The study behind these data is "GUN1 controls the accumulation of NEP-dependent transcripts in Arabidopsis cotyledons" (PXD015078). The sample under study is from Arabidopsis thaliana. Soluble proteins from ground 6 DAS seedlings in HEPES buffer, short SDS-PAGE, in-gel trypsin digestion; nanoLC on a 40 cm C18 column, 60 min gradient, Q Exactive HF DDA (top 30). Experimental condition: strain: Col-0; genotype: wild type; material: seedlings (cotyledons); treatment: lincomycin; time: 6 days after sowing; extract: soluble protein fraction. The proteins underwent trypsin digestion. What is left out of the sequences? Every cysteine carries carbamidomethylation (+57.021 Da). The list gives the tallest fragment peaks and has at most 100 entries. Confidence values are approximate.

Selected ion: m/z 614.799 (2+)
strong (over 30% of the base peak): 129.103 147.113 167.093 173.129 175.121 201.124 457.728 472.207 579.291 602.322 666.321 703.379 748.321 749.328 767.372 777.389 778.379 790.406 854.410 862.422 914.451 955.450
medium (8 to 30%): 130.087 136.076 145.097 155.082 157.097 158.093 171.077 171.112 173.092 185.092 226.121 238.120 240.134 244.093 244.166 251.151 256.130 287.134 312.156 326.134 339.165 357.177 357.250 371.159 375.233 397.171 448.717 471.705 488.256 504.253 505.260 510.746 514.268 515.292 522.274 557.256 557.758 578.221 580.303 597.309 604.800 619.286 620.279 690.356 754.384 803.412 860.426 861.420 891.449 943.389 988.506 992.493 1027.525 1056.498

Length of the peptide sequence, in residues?
Number of residues: 12.

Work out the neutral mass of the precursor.
Neutral mass = 2 × (m/z − 1.00728) = 1227.583 Da.

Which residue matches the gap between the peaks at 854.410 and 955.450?
The separation is 101.040, consistent with threonine (T) at residue mass 101.048.

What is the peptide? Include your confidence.
ATTTSTSGSLM(ox)R
Chance of being right: 0.99

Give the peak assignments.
{"a2": 145.097, "b2-H2O": 155.082, "y1-NH3": 158.093, "b2": 173.092, "y1": 175.121, "b3-H2O": 256.130, "b4-H2O": 357.177, "y5-CH4SO": 515.292, "y4": 522.274, "y5": 579.291, "y6-CH4SO": 602.322, "y6": 666.321, "y7": 767.372, "y8-CH4SO": 790.406, "y8": 854.410, "y9-CH4SO": 891.449, "y9": 955.450, "y10": 1056.498}

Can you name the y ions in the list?
y1, y4, y5, y6, y7, y8, y9 and y10.